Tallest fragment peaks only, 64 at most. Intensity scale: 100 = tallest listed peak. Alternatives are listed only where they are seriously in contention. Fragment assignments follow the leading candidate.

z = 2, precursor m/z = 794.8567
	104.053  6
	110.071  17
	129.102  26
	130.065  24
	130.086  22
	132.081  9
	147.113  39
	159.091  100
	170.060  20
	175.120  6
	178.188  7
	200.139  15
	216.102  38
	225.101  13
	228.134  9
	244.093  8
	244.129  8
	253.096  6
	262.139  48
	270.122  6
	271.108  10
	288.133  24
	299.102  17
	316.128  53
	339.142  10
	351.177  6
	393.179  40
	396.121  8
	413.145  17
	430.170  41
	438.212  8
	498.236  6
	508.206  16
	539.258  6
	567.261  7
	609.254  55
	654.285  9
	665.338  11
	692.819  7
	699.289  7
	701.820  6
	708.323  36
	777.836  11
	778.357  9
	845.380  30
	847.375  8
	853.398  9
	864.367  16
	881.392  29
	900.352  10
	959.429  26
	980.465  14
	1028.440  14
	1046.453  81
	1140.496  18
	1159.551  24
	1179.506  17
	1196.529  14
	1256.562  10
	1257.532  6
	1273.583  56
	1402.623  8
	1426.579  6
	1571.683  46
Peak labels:
ion	m/z
y1	147.113
y2	262.139
y3	393.179
y4	508.206
y5	609.254
y6	708.323
y7	845.380
y8	959.429
y9	1046.453
y10	1159.551
y11	1273.583
y12	1402.623
y12^2	701.820
b2	316.128
b3	430.170
b7	881.392
b8	980.465
b10	1196.529
y1-18	129.102
y1-17	130.086
y2-18	244.129
y9-18	1028.440
y11-17	1256.562
y12-18^2	692.819
b3-17	413.145
b7-17	864.367
b10-17	1179.506
a2	288.133
a7	853.398
NL-28 internal	200.139
NL internal	228.134
EN internal	244.093
SNH internal	339.142
NHV internal	351.177
SNHV internal	438.212
imm M	104.053
imm H	110.071
imm W	159.091
First choice: WENLSNHVTDMDK
Reliability: confident
Alternative assignments: none
Molecular formula: C67H101N19O24S | Monoisotopic mass: 1587.6988 Da | Intensity explained: 75% | Bond coverage: 12 of 12 | Neutral mass: 1587.699 Da

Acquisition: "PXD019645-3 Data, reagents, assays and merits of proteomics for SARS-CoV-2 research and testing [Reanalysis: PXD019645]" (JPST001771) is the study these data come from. Recorded for this sample: material: cells. Peptides were produced with trypsin as the protease. Acquired on Orbitrap Fusion Lumos.